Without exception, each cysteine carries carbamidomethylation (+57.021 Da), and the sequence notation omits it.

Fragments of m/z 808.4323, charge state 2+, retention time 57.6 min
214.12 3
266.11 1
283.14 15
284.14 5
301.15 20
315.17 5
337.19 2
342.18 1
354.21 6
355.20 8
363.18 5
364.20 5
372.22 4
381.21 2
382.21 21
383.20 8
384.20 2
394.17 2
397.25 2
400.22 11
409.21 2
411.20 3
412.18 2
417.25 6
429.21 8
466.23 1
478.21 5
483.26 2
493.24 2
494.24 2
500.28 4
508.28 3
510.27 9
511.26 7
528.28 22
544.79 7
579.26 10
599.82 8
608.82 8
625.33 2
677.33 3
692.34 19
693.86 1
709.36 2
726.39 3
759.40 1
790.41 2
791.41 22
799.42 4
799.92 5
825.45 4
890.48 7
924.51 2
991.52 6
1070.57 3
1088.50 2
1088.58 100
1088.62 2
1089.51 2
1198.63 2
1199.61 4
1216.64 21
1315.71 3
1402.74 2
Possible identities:
* VNSVQPTVVLTDMGR, probability 99%
Molecular formula: C68H118N20O23S
Matched intensity: 81%
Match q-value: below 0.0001
Interpreted peaks: y10 at 1088.58; b5 at 528.28; y7 at 791.41; b4-H2O at 382.21; y11 at 1216.64; b3 at 301.15; y6 at 692.34; b3-H2O at 283.14; b4 at 400.22; y5 at 579.26; b5-H2O at 510.27; internal NSVQ at 429.21; y11-H2O^2 at 599.82; y11^2 at 608.82; y10^2 at 544.79; y8 at 890.48; y9 at 991.52; y3 at 363.18; p-NH3^2 at 799.92; internal SVQ at 315.17; y4 at 478.21; y11-NH3 at 1199.61; a4 at 372.22; a5 at 500.28; p-H2O^2 at 799.42; b8 at 825.45; y12 at 1315.71; b2 at 214.12; y10-H2O at 1070.57; b7 at 726.39; b9 at 924.51; b6 at 625.33; y13 at 1402.74; internal PTVV at 397.25; b7-NH3 at 709.36; y11-H2O at 1198.63

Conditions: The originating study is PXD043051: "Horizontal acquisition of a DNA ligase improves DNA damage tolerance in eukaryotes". The biological material was derived from Adineta vaga. Conditions of this sample: material: whole animal soluble protein extract. The peptides result from digestion with trypsin. The spectra were recorded on timsTOF Pro.